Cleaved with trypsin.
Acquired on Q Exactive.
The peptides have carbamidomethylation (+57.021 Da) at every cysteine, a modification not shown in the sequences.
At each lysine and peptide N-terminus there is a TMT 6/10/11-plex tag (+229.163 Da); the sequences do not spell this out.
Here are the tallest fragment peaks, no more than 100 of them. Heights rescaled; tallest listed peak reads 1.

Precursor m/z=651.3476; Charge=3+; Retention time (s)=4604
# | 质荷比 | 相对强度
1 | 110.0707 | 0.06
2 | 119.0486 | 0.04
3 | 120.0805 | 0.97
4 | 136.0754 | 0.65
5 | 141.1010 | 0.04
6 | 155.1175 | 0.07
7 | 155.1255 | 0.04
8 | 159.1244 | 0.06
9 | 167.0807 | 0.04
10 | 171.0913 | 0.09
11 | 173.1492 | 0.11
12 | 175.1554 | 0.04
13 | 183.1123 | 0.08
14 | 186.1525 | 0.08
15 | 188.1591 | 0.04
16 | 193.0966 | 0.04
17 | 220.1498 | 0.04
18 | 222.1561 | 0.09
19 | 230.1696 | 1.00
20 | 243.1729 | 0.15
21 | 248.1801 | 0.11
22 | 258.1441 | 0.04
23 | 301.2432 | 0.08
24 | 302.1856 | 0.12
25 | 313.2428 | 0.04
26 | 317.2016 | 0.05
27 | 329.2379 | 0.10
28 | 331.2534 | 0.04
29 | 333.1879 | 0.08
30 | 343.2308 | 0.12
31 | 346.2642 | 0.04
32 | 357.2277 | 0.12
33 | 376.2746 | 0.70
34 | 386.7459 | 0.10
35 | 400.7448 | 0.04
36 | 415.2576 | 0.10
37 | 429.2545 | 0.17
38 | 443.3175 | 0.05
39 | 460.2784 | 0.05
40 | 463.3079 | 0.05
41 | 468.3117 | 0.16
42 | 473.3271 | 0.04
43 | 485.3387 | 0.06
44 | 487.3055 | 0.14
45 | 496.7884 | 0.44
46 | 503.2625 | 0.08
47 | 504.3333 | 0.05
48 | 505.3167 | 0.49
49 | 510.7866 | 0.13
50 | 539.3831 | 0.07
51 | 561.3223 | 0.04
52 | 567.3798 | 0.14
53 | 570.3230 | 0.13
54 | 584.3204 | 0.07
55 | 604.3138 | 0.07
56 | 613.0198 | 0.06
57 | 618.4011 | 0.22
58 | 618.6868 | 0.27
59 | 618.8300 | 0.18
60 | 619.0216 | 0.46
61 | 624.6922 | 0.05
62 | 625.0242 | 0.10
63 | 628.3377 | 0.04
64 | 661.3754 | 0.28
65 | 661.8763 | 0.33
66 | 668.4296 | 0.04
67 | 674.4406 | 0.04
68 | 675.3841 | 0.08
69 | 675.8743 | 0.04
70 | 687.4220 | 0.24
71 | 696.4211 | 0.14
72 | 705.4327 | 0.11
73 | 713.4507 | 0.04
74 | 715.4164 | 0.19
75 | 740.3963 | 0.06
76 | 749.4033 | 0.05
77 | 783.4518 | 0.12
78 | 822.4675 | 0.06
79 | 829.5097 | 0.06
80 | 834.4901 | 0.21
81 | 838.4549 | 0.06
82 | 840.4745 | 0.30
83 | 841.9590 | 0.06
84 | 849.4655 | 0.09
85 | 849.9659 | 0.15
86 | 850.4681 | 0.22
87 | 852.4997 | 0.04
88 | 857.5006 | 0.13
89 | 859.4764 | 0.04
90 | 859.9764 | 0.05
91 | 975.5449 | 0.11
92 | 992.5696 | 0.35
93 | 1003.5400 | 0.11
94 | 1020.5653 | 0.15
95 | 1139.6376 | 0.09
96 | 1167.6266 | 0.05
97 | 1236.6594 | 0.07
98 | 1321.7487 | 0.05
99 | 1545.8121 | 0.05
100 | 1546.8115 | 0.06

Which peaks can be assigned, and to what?
376.2746	y1 +K
505.3167	y2 +E
618.4011	y3 +L
329.2379	b1 +V
485.3387	b2 +R
243.1729	b2++
713.4507	b4 +VE
357.2277	b4++
400.7448	b5++ +S
857.5006	b6 +G
429.2545	b6++
1020.5653	b7 +Y
510.7866	b7++
1167.6266	b8 +F
584.3204	b8++
487.3055	y2-H2O
687.4220	y4-H3PO4
834.4901	y5-H3PO4
468.3117	b2-NH3
567.3798	b3-NH3
696.4211	b4-NH3
783.4518	b5-NH3
840.4745	b6-NH3
1003.5400	b7-NH3
1236.6594	b9-H3PO4
618.8300	b9-H3PO4++
301.2432	a1
829.5097	a6
992.5696	a7
1139.6376	a8
618.6868	precursor-H3PO4+++
120.0805	immonium F
136.0754	immonium Y
230.1696	tag ion
619.0216	precursor-H3PO4+++ isotope

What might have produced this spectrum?
VRVESGYFS[+79.9663]LEK (99%)

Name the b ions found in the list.
b1, b2, b4, b5, b6, b7 and b8.

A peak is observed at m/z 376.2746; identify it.
The ion y1 gives the peak at m/z 376.2746; it corresponds to the last residue (K), charge 1+.

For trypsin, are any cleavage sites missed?
Missed cleavage count: 1; located after R2.

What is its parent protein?
Myosin phosphatase Rho-interacting protein (MPRIP, Q6WCQ1), residues 261 to 272.